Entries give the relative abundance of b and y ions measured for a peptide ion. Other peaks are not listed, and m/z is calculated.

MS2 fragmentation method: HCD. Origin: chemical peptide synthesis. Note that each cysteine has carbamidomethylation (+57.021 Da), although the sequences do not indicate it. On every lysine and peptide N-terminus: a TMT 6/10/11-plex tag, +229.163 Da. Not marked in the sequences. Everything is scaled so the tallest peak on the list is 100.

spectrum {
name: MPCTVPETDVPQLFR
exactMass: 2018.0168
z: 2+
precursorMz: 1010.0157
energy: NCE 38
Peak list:
175.119; 19 [y1]
322.187; 5 [y2]
361.211; 100 [b1]
435.271; 4 [y3]
458.263; 4 [b2]
563.330; 1 [y4]
618.294; 7 [b3]
660.383; 24 [y5]
719.342; 25 [b4]
759.451; 84 [y6]
818.410; 24 [b5]
874.478; 3 [y7]
975.526; 8 [y8]
1044.506; 2 [b7]
1104.568; 1 [y9]
1201.621; 36 [y10]
1260.580; 9 [b9]
1300.690; 4 [y11]
1359.649; 3 [b10]
1401.737; 4 [y12]
1561.768; 2 [y13]
1658.821; 13 [y14]
}

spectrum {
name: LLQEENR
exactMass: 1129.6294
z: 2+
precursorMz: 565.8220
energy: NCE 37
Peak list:
175.119; 100 [y1]
274.127; 4 [y4^2]
289.162; 33 [y2]
343.254; 31 [b1]
418.204; 9 [y3]
456.338; 19 [b2]
547.247; 3 [y4]
584.397; 21 [b3]
675.306; 6 [y5]
713.440; 26 [b4]
788.390; 21 [y6]
842.482; 26 [b5]
956.525; 30 [b6]
}

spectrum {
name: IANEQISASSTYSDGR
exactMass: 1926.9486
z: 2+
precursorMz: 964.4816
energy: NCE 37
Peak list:
175.119; 10 [y1]
232.140; 100 [y2]
343.254; 45 [b1]
347.167; 4 [y3]
414.291; 25 [b2]
434.199; 5 [y4]
528.334; 17 [b3]
597.263; 5 [y5]
657.377; 22 [b4]
698.310; 3 [y6]
785.435; 34 [b5]
872.374; 5 [y8]
898.520; 12 [b6]
943.412; 3 [y9]
985.552; 8 [b7]
1030.444; 14 [y10]
1056.589; 4 [b8]
1230.653; 1 [b10]
1271.586; 7 [y12]
1331.700; 1 [b11]
1400.629; 3 [y13]
1514.672; 4 [y14]
1585.709; 8 [y15]
1696.823; 2 [b14]
1753.844; 4 [b15]
}

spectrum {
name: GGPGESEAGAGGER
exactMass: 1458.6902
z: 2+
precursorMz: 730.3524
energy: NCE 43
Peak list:
175.119; 100 [y1]
287.192; 43 [b1]
304.162; 6 [y2]
344.213; 45 [b2]
361.183; 8 [y3]
418.204; 16 [y4]
441.266; 4 [b3]
489.242; 11 [y5]
498.287; 23 [b4]
546.263; 17 [y6]
617.300; 60 [y7]
627.330; 57 [b5]
714.362; 29 [b6]
746.343; 9 [y8]
833.375; 40 [y9]
843.405; 43 [b7]
914.442; 17 [b8]
962.417; 5 [y10]
971.463; 26 [b9]
1019.439; 6 [y11]
1042.500; 9 [b10]
1099.522; 7 [b11]
1116.492; 16 [y12]
1156.543; 5 [b12]
1173.513; 10 [y13]
1285.586; 13 [b13]
}

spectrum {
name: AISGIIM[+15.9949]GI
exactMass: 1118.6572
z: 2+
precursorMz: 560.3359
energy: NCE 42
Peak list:
132.102; 5 [y1]
189.123; 7 [y2]
301.207; 16 [b1]
336.159; 11 [y3]
414.291; 17 [b2]
501.323; 14 [b3]
558.345; 100 [b4]
671.429; 93 [b5]
784.513; 18 [b6]
}